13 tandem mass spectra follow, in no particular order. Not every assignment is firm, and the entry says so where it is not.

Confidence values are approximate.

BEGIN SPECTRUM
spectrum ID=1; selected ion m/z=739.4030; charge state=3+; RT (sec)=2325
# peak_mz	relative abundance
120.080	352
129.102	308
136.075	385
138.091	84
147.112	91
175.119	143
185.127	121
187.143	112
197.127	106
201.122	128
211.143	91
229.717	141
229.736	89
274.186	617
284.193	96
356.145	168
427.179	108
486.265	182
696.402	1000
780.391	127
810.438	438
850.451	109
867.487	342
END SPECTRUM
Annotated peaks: y1 +R 175.119, y2 +V 274.186, y4 +PD 486.265, y6 +PL 696.402, y7 +N 810.438, b2 +IA 185.127, b3 +V 284.193, b8 867.487, b8-NH3 850.451, int. LP 211.143, int. PEE 356.145, int. PEEA 427.179
Possible peptides:
1. IAVVENQLPEEALNPLPDVR	90%

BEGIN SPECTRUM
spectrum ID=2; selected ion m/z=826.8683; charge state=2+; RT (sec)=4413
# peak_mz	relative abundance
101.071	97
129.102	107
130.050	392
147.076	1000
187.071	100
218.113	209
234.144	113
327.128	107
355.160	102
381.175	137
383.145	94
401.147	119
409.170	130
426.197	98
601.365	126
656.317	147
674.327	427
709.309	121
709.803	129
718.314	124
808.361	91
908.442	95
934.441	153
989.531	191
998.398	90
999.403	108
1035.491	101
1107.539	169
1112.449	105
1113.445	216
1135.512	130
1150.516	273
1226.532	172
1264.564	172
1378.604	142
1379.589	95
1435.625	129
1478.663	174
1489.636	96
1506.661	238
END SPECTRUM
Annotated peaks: y1 +Q 147.076, y2 +A 218.113, y10 1135.512, b2 +EG 187.071, b6 674.327, b8 +PY 934.441, b9 +T 1035.491, b10 +D 1150.516, b11 +N 1264.564, b12 +N 1378.604, b13 +G 1435.625, b13 2+ 718.314, b14 +A 1506.661, y1-NH3 130.050, b4-H2O 401.147, b6-H2O 656.317, b13-H2O 2+ 709.309, b13-NH3 2+ 709.803, b14-NH3 1489.636, a14 1478.663, imm. Q 101.071
Possible peptides:
1. EGMTVRPYTDNNGAQ	99%

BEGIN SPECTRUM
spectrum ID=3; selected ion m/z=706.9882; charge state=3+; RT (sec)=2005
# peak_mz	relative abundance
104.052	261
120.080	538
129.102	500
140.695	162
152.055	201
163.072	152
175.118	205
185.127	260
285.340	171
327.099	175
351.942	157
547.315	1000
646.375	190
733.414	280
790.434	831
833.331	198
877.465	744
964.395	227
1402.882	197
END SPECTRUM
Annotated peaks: y1 +R 175.118, y5 547.315, y6 +V 646.375, y7 +S 733.414, y8 +G 790.434, y9 +S 877.465, b2 +IA 185.127, b9 964.395, imm. M 104.052
Possible peptides:
1. IAAEMVDSM[Oxidation]MM[Oxidation]SGSVSAITR	25%
2. IAAEM[Oxidation]VDSMMM[Oxidation]SGSVSAITR	25%
3. IAAEMVDSM[Oxidation]M[Oxidation]MSGSVSAITR	15%
4. IAAEM[Oxidation]VDSMM[Oxidation]MSGSVSAITR	10%

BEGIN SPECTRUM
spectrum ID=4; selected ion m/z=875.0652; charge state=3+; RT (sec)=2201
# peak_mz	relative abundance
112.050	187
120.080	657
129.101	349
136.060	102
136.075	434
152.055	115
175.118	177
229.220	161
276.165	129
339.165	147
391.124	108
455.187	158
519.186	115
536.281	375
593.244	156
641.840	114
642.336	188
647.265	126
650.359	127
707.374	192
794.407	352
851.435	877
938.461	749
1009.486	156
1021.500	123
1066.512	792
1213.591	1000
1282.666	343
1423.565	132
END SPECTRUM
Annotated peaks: y1 +R 175.118, y2 +T 276.165, y5 +NFL 650.359, y6 +G 707.374, y7 +S 794.407, y8 +G 851.435, y9 +S 938.461, y11 +GA 1066.512, y12 +F 1213.591, y21 2+ 1009.486, b4 391.124, b6 +GA 519.186, b6-CH4SO 455.187, imm. F 120.080
Possible peptides:
1. GADM[Oxidation]GASFGAGASNTVFGASGSGNFLTR	90%

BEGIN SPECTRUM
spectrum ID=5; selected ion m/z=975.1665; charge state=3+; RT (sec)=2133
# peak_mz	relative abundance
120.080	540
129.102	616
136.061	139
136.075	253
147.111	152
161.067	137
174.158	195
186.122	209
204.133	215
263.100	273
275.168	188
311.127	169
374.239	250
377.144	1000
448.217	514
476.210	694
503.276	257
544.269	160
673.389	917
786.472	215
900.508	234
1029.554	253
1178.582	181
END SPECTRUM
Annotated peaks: y1 +K 147.111, y2 +G 204.133, y3 +A 275.168, y4 +V 374.239, y5 +E 503.276, y7 +GI 673.389, y8 +I 786.472, y9 +N 900.508, y10 +E 1029.554, b2 +FD 263.100, b3 +N 377.144, b4 +V 476.210, y1-H2O 129.102, y2-H2O 186.122, a4 448.217, imm. F 120.080
Possible peptides:
1. FDNVILTPHVGGSTQEAQENIGIEVAGK	90%

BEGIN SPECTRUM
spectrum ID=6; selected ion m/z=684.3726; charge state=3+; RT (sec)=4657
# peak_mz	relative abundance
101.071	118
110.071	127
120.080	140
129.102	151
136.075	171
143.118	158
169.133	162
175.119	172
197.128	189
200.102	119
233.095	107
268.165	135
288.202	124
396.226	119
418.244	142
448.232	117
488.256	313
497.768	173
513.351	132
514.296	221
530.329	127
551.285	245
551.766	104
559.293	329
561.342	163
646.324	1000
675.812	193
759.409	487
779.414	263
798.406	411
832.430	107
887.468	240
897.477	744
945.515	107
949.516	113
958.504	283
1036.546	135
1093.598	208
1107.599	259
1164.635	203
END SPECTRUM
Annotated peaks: y1 +R 175.119, y4 +GQQ 488.256, y5 +A 559.293, y6 +S 646.324, y7 +L 759.409, y8 +Q 887.468, y9 +A 958.504, b8 798.406, b9 +V 897.477, b10 2+ +P 497.768, b11 +V 1093.598, b12 +A 1164.635, a2 129.102, int. VP-CO 169.133, int. VP 197.128, int. AQ 200.102, int. PVA 268.165, int. PVAQ 396.226, imm. Q 101.071
Possible peptides:
1. VGLAGREDVPVAQLSAGQQR	99%

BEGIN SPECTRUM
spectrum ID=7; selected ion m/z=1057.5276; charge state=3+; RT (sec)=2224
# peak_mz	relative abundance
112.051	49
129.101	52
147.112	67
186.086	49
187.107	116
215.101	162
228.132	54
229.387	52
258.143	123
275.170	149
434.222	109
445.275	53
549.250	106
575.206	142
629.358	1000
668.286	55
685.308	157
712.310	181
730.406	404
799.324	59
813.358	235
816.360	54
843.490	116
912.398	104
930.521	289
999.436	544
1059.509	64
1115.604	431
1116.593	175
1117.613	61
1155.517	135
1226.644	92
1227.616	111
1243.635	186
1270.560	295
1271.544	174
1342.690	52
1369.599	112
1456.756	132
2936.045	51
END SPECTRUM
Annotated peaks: y1 +K 147.112, y2 +Q 275.170, y4 +GI 445.275, y6 +PS 629.358, y7 +T 730.406, y8 +L 843.490, y9 +S 930.521, y11 +GQ 1115.604, y14 +NVQ 1456.756, y24 2+ 1243.635, b2 +DV 215.101, b6 685.308, b7 +M 816.360, y1-H2O 129.101, y2-NH3 258.143, y12-NH3 1226.644, b6-NH3 668.286, b7-NH3 799.324, b13-H2O 1369.599, a2 187.107, int. QG 186.086, int. LN 228.132
Possible peptides:
1. DVLNNEMLEGTGNIDVNVQGQSLTPSGIQK	90%

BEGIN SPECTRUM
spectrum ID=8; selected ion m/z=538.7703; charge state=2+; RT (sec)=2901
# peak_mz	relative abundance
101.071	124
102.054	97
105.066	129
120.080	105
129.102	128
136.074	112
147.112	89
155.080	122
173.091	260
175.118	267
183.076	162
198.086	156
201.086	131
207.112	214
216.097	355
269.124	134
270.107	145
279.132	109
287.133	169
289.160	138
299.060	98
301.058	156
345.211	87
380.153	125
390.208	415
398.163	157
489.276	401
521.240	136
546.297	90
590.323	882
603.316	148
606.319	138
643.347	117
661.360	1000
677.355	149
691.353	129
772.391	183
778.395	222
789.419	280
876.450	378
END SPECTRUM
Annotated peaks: y1 +R 175.118, y2 +N 289.160, y3 +T 390.208, y4 +V 489.276, y5 +T 590.323, y6 +A 661.360, y7 +Q 789.419, y8 +S 876.450, b2 +EA 201.086, y6-H2O 643.347, y7-NH3 772.391, b2-H2O 183.076, b3-H2O 270.107, b4-H2O 398.163, a1 102.054, a2 173.091, int. SQ-H2O 198.086, int. SQ 216.097, int. ASQ-H2O 269.124, int. ASQ 287.133, imm. Q 101.071
Possible peptides:
1. EASQATVTNR	99%

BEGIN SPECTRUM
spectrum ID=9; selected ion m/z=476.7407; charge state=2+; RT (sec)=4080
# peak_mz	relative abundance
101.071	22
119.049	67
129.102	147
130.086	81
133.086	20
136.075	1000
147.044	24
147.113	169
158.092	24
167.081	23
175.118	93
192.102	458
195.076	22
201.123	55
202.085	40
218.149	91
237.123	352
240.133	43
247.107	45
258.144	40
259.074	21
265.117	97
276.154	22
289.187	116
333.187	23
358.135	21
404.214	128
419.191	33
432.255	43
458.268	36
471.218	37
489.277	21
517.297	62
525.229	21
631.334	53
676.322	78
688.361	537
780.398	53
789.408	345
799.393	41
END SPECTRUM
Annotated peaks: y1 +K 147.113, y2 +A 218.149, y3 +A 289.187, y4 +D 404.214, y5 +I 517.297, y6 +N 631.334, y7 +G 688.361, y8 +T 789.408, b2 +YT 265.117, y1-H2O 129.102, y1-NH3 130.086, y2-NH3 201.123, b2-H2O 247.107, a2 237.123, imm. Y 136.075
Possible peptides:
1. YTGNIDAAK	99%

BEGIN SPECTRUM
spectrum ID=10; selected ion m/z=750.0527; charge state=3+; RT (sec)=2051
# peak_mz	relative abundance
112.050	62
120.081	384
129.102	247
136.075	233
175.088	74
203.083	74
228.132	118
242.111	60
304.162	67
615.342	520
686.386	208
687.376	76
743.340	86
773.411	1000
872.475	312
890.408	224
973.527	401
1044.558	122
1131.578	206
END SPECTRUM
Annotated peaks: y2 +ER 304.162, y5 +PIT 615.342, y6 +A 686.386, y7 +S 773.411, y8 +V 872.475, y9 +T 973.527, y10 +A 1044.558, y11 +S 1131.578, b2 +MA 203.083, b8 743.340, b9 +F 890.408, a2 175.088, int. VQ 228.132, imm. F 120.081
Possible peptides:
1. MAAQANVGFVQSATVSAPITER	90%

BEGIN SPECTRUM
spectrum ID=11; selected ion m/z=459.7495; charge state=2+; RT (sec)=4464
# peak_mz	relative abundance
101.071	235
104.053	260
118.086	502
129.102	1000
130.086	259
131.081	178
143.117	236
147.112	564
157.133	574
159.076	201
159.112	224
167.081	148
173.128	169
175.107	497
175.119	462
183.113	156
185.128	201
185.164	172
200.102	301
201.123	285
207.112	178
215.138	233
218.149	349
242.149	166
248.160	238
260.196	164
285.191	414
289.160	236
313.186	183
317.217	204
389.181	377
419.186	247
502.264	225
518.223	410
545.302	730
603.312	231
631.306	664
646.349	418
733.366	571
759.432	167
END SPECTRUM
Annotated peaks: y1 +V 118.086, y2 +G 175.107, b4 502.264, b5 +E 631.306, a5 603.312, int. PYQ 389.181, int. PYQE 518.223, imm. Q 101.071
Possible peptides:
1. IPYQELGV	99%

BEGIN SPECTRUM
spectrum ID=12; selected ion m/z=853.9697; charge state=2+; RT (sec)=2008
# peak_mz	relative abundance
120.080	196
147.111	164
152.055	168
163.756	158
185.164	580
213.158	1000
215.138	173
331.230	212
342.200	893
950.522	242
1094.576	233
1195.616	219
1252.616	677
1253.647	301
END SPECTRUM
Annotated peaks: y1 +K 147.111, y3 +LA 331.230, y9 950.522, y11 +GS 1094.576, y12 +T 1195.616, b2 +VL 213.158, b3 +E 342.200, a2 185.164
Possible peptides:
1. VLEIGTGSGYQTAVLAK	90%

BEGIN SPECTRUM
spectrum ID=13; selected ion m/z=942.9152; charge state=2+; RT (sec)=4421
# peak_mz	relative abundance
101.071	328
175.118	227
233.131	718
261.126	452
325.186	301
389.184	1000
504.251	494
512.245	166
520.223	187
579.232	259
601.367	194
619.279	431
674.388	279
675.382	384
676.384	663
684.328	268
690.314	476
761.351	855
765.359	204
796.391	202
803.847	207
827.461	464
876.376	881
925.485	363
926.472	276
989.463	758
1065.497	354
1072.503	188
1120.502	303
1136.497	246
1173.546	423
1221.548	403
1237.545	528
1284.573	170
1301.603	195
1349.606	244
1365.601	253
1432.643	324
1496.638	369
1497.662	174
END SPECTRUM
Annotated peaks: y1 +R 175.118, y5 504.251, y6 +D 619.279, y7 +A 690.314, y8 +A 761.351, y9 +D 876.376, y10 +L 989.463, y11 +M[Oxidation] 1136.497, y12 +T 1237.545, y13 +Q 1365.601, y14 +M 1496.638, b2 +M[Oxidation]I 261.126, b3 +Q 389.184, b4 +M 520.223, y11-CH4SO 1072.503, y12-CH4SO 1173.546, y13-CH4SO 1301.603, y14-CH4SO 1432.643, y15-H2O 2+ 803.847, b3-CH4SO 325.186, a2 233.131, imm. Q 101.071
Possible peptides:
1. M[Oxidation]IQMQTM[Oxidation]LDAADNSGAR	95%

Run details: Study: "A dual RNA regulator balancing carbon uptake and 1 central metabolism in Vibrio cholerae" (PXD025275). Sample from Vibrio cholerae O1 biovar El Tor str. N16961. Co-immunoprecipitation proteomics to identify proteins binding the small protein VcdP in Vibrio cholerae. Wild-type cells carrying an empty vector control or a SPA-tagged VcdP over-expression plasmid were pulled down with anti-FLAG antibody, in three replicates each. Experimental condition: material: cell lysate immunoprecipitate; genotype: wild type with SPA-tagged vcdP over-expression plasmid; treatment: anti-FLAG pull-down; medium: LB; time: mid-log phase. The peptides come from proteins digested with trypsin. Instrument: Q Exactive Plus; fragmentation: HCD.